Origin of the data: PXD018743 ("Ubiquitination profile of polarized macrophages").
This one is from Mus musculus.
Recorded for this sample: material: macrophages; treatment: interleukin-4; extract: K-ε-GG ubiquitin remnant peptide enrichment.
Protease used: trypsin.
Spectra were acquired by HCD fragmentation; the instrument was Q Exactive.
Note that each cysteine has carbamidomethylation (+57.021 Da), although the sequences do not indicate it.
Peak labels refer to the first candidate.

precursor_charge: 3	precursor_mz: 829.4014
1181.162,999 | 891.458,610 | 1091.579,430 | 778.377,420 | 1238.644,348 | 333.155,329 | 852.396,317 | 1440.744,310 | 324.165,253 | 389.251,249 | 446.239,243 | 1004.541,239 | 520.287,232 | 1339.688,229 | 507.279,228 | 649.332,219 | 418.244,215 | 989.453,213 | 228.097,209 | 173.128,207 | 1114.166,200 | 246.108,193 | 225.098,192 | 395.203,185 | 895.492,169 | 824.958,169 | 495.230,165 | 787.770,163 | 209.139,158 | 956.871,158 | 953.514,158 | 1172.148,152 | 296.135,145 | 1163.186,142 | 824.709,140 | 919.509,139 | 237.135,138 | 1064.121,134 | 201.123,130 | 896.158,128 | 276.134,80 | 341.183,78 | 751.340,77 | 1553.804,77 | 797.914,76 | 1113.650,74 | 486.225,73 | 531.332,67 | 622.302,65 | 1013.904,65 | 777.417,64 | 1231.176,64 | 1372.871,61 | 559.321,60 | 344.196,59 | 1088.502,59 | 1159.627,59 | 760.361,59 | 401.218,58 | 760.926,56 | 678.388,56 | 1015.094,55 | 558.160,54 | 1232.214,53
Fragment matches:
* 389.251 = y2+ +K(+114.04)K
* 520.287 = y3+ +M
* 649.332 = y4+ +E
* 778.377 = y5+ +E
* 891.458 = y6+ +L
* 446.239 = y6++
* 1004.541 = y7+ +I
* 1091.579 = y8+ +S
* 1238.644 = y9+ +F
* 1339.688 = y10+ +T
* 1440.744 = y11+ +T
* 1553.804 = y12+ +L
* 777.417 = y12++
* 246.108 = b3+ +SAS
* 760.361 = y5-H2O+
* 228.097 = b3-H2O+
* 341.183 = b4-H2O+
Best candidate: SASLDNGGCALTTFSILEEMK(+114.04)K, good
Modified residues: a diglycine remnant of ubiquitin on K21
Chemical formula: C104H172N28O38S2
Monoisotopic mass: 2485.1829 Da
Share of listed intensity explained: 38%
Bonds covered: 12 of 21
Protein's organism: Mus musculus